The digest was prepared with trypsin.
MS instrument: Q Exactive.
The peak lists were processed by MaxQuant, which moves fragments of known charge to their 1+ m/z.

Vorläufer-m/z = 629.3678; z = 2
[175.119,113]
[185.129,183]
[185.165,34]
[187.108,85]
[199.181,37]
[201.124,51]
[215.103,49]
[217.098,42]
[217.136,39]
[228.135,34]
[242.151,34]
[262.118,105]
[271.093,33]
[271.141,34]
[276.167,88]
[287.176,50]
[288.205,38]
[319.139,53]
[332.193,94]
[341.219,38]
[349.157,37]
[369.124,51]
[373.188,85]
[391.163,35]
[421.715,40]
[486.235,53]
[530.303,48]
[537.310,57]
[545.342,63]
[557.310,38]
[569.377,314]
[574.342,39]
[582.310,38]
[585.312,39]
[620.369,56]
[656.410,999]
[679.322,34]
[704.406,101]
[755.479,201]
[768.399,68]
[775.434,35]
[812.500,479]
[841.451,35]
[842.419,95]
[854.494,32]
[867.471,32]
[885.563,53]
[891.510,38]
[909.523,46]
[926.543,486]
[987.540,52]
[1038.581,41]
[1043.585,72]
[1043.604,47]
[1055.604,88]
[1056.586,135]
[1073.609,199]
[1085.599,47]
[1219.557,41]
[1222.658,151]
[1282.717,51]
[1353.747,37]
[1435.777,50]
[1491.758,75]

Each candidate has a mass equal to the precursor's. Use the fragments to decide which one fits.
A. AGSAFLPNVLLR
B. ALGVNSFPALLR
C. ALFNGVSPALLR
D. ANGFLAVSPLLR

C

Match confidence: very high, 99%
Fragment annotation: y1 at 175.119, y2 at 288.205, y5 at 569.377, y6 at 656.410, y7 at 755.479, y8 at 812.500, y9 at 926.543, y10 at 1073.609, y10 2+ at 537.310, b2 at 185.129, y9-NH3 at 909.523, y10-H2O at 1055.604, y10-NH3 at 1056.586, b5-NH3 at 486.235, b8-H2O at 768.399, precursor-H2O 2+ at 620.369, int. VS at 187.108, int. FN at 262.118, int. NGV at 271.141, int. FNG at 319.139